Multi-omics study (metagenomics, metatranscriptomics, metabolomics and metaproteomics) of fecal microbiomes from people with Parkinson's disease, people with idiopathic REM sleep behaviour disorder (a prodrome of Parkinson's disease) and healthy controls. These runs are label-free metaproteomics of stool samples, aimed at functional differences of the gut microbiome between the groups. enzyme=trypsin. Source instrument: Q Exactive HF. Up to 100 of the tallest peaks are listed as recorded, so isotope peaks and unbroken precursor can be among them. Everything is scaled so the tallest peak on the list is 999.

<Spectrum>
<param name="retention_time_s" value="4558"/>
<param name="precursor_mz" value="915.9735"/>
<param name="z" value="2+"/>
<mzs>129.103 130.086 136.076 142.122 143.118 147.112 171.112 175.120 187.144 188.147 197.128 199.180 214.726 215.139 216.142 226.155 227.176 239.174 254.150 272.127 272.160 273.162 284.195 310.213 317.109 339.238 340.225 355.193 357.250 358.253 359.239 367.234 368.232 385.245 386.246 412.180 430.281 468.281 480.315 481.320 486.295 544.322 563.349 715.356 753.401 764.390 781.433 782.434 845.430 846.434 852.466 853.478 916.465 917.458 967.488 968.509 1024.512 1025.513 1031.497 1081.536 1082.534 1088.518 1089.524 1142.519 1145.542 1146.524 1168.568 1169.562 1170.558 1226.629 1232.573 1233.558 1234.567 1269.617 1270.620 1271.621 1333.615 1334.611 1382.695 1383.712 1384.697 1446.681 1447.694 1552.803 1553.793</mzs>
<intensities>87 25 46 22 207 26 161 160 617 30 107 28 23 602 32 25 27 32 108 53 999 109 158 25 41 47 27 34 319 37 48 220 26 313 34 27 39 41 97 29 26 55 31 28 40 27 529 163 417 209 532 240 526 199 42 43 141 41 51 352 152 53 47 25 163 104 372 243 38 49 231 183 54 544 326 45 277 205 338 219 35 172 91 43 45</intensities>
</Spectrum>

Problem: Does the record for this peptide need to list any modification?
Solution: Yes. To report: oxidation on M14.

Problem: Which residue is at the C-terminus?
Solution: R, arginine.

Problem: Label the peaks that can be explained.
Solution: IG-28 internal at 143.118, IG internal at 171.112, y1 at 175.120, a2 at 187.144, a2 iso1 at 188.147, b2-18 at 197.128, IL-28 internal at 199.180, b2 at 215.139, b2 iso1 at 216.142, IL internal at 227.176, b3-18 at 254.150, b3 at 272.160, b3 iso1 at 273.162, IGI internal at 284.195, SGGD internal at 317.109, a4 at 357.250, a4 iso1 at 358.253, y3 at 359.239, b4-18 at 367.234, b4-18 iso1 at 368.232, b4 at 385.245, b4 iso1 at 386.246, y4 at 430.281, b5-18 at 480.315, b5-18 iso1 at 481.320, y5 at 544.322, y8-64 at 781.433, y8-64 iso1 at 782.434, y8 at 845.430, y8 iso1 at 846.434, y9-64 at 852.466, y9-64 iso1 at 853.478, y10-64 at 967.488, b11-18 at 968.509, y11-64 at 1024.512, y11-64 iso1 at 1025.513, y10 at 1031.497, y12-64 at 1081.536, y12-64 iso1 at 1082.534, y11 at 1088.518, y11 iso1 at 1089.524, y12 at 1145.542, y13-64 at 1168.568, y13-64 iso1 at 1169.562, y13-64 iso2 at 1170.558, y13 at 1232.573, y13 iso1 at 1233.558, y13 iso2 at 1234.567, b14-18 at 1269.617, b14-18 iso1 at 1270.620, b14-18 iso2 at 1271.621, y14 at 1333.615, y14 iso1 at 1334.611, y15-64 at 1382.695, y15-64 iso1 at 1383.712, y15-64 iso2 at 1384.697, y17-64 at 1552.803, y17-64 iso1 at 1553.793

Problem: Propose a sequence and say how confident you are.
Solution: TIGILTSGGDAPGM[+15.9949]NAAIR
Chance of being right: 0.98

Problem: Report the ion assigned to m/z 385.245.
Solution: The ion observed at m/z 385.245 is b4. It represents the first 4 residues (TIGI), charge 1+.

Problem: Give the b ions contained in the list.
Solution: b2, b3 and b4.